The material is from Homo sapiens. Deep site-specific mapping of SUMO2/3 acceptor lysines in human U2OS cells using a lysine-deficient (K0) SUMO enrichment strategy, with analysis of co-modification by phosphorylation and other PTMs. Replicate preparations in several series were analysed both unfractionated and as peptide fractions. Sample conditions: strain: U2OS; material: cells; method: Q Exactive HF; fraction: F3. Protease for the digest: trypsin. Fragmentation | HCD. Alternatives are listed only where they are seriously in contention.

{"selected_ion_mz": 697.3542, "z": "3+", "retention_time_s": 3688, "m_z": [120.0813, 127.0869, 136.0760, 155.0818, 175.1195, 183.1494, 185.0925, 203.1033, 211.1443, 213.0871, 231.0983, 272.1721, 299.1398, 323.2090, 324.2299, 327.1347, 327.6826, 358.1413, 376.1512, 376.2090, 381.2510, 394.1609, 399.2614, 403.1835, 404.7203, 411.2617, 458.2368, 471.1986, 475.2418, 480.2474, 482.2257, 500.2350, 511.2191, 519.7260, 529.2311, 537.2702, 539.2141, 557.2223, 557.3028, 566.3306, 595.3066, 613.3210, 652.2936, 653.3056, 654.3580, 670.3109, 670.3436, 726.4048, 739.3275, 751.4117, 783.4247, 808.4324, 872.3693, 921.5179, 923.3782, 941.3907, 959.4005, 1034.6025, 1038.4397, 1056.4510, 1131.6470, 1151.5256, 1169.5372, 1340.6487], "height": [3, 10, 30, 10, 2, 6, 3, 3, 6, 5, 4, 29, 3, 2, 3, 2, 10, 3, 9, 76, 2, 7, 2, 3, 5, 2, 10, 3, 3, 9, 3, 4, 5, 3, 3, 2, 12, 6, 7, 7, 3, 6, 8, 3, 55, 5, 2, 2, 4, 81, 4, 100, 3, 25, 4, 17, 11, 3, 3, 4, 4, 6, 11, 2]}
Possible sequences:
  ETYYLSDSPLLGPPVGEPR, 0.99
PTMs: none | Elemental formula: C95H144N22O31 | Monoisotopic mass: 2089.0368 Da | Bond coverage: 15 of 18 | Species: Homo sapiens | Measured neutral mass: 2089.041 Da | Residues whose order the peaks leave open: E1-T2, S6-D7, G16-E17
Fragment ions:
- int GP-CO, 127.0869
- Y immonium, 136.0760
- int GP, 155.0818
- y1, 175.1195
- int PL-CO, 183.1494
- int SP, 185.0925
- a2, 203.1033
- int PL, 211.1443
- b2-H2O, 213.0871
- b2, 231.0983
- y2, 272.1721
- int YY-CO, 299.1398
- int PLL, 324.2299
- int YY, 327.1347
- y6²⁺, 327.6826
- b3-H2O, 376.1512
- y7²⁺, 376.2090
- int PLLG, 381.2510
- b3, 394.1609
- int LSDS, 403.1835
- y8²⁺, 404.7203
- int SPLL, 411.2617
- y4, 458.2368
- int PPVGE, 480.2474
- a4, 529.2311
- b4-H2O, 539.2141
- b4, 557.2223
- y5, 557.3028
- y11²⁺, 566.3306
- b5-H2O, 652.2936
- y6, 654.3580
- b5, 670.3109
- b6-H2O, 739.3275
- y7, 751.4117
- y8, 808.4324
- b7, 872.3693
- y9, 921.5179
- b8-H2O, 941.3907
- b8, 959.4005
- y10, 1034.6025
- b9-H2O, 1038.4397
- b9, 1056.4510
- y11, 1131.6470
- b10-H2O, 1151.5256
- b10, 1169.5372